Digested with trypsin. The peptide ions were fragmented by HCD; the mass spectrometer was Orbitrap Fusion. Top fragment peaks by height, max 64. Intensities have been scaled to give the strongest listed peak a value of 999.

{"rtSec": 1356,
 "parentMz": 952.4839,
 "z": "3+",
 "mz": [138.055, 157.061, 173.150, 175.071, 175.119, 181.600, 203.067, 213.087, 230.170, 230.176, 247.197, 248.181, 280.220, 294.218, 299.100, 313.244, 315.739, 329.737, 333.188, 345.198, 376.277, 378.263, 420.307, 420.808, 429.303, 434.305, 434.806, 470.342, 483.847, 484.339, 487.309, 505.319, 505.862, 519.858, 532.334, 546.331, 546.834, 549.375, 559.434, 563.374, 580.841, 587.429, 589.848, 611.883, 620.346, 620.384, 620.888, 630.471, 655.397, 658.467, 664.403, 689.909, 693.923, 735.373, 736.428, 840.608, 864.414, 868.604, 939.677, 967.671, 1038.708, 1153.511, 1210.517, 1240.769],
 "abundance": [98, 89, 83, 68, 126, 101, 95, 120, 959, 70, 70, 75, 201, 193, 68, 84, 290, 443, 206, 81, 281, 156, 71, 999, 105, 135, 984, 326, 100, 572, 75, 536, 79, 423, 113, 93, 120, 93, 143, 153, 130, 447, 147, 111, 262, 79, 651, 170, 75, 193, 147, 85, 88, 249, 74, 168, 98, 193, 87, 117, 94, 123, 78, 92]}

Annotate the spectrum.
* 376.277 = y1
* 505.319 = y2
* 620.346 = y3
* 735.373 = y4
* 864.414 = y5
* 1153.511 = y8
* 587.429 = b1
* 294.218 = b1++
* 658.467 = b2
* 329.737 = b2++
* 378.263 = b3++
* 868.604 = b4
* 434.806 = b4++
* 967.671 = b5
* 484.339 = b5++
* 1038.708 = b6
* 519.858 = b6++
* 563.374 = b7++
* 1240.769 = b8
* 620.888 = b8++
* 664.403 = b9++
* 487.309 = y2-H2O
* 611.883 = b8-H2O++
* 655.397 = b9-H2O++
* 559.434 = a1
* 630.471 = a2
* 840.608 = a4
* 939.677 = a5
* 157.061 = int(SS-H2O)
* 175.071 = int(SS)
* 203.067 = int(SD)
* 230.170 = intact tag

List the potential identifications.
(tmt)-K(tmt)APLVASDSSSSGGSDSEDDEK(tmt), high

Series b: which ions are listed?
b1, b2, b3, b4, b5, b6, b7, b8 and b9.

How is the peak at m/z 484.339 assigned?
The ion b5++ gives the peak at m/z 484.339; it corresponds to the first 5 residues (KAPLV), charge 2+.

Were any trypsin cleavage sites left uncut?
Missed cleavage count: 1; located after K1.